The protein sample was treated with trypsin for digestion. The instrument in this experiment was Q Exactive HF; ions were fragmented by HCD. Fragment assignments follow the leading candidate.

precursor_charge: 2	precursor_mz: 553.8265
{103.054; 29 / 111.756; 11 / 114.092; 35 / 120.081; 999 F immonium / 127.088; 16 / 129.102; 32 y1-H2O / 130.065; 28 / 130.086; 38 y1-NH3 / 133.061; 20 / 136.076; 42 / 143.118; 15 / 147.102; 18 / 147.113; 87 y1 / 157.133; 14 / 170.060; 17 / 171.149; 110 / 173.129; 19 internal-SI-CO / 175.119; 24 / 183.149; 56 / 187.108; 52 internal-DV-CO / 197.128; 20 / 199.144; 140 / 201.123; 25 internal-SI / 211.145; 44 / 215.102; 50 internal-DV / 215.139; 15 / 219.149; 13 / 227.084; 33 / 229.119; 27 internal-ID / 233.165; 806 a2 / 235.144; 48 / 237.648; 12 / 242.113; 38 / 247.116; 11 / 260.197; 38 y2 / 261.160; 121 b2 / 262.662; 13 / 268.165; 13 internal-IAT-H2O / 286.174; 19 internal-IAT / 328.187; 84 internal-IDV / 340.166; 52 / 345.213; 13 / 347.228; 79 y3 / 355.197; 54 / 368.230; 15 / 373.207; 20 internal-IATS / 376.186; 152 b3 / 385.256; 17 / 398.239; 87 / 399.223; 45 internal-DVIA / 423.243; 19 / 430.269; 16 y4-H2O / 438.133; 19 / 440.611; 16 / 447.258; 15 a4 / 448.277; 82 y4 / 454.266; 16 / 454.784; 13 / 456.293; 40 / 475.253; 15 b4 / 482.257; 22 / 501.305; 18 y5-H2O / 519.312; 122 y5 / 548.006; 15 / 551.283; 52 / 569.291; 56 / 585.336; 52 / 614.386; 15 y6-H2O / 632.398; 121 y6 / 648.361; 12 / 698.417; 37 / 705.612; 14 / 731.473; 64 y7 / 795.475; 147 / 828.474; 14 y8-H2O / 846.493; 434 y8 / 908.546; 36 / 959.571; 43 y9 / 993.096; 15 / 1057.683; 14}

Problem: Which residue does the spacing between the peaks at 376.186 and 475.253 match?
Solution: Observed 99.067, residue mass 99.068, matched to valine (V).

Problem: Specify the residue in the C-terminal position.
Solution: Lysine [K].

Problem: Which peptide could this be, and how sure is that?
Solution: {"FIDVIATSIK": 0.99}
Likely co-fragmented peptide: VVLPIEAPIR (2+, m/z 553.85): 175.119 is y1; 199.144 is b2; 385.256 is y3; 456.293 is y4; 585.336 is y5; 698.417 is y6; 795.475 is y7